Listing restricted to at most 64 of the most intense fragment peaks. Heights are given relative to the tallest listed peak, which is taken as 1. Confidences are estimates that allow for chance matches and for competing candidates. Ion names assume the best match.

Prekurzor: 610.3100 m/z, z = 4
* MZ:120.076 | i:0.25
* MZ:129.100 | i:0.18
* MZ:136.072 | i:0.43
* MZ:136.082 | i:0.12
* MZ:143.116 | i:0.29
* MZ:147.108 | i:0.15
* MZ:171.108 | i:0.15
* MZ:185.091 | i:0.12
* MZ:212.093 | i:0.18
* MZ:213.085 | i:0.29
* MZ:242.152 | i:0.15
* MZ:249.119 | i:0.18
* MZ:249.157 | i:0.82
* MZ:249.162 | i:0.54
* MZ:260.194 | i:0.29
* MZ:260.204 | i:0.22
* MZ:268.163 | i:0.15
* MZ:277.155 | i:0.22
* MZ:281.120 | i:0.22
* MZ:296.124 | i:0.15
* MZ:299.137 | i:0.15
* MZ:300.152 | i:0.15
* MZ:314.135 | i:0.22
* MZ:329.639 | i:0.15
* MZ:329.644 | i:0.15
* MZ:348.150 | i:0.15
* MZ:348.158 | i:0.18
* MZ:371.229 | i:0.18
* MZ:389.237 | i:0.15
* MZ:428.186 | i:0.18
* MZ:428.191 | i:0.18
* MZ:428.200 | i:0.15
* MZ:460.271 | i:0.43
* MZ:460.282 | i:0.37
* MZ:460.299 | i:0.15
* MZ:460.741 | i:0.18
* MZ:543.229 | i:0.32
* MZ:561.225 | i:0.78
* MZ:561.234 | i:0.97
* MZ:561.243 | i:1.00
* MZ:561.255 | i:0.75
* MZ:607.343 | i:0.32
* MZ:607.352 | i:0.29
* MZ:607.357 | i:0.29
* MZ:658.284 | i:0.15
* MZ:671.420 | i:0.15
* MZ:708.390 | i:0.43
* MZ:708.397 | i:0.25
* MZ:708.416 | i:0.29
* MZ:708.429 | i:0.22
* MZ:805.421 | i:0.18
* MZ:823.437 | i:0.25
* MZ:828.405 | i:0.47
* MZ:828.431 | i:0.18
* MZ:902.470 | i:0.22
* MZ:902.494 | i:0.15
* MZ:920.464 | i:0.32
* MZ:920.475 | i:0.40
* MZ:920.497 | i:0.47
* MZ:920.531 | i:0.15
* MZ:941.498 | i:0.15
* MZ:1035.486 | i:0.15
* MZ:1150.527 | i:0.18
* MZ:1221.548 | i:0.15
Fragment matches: 129.100 y1-18, 249.162 a2, 260.194 y2, 268.163 internal-PLG, 277.155 b2, 296.124 internal-PDT-18, 300.152 internal-LAD, 314.135 internal-PDT, 371.229 y3-18, 389.237 y3, 460.271 y4, 460.741 y8^2, 561.225 internal-PGGSFD, 607.343 y5, 708.390 y6, 805.421 y7-18, 902.470 y8-18, 920.475 y8, 1035.486 y9, 1150.527 y10, 1221.548 y11
Suggested sequence: LYPGGSFDPLGLADDPDTFAELK
Assignment confidence: probable
Mods: none; Precursor error: +17.2 ppm; Share of listed intensity explained: 32%; Cleavages seen: 10 of 22; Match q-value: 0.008; Source protein: Chlorophyll a-b binding protein, chloroplastic (LhcII-4, Q93VE0); Residues: 180-202; Taxon: Chlamydomonas reinhardtii; Precursor neutral mass: 2437.211 Da; Order not fixed by the main ion series: L1-Y2, P3-L12, P16-D17, L22-K23

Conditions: The sample derives from Chlamydomonas reinhardtii. The digest was prepared with trypsin. The instrument was TripleTOF 5600.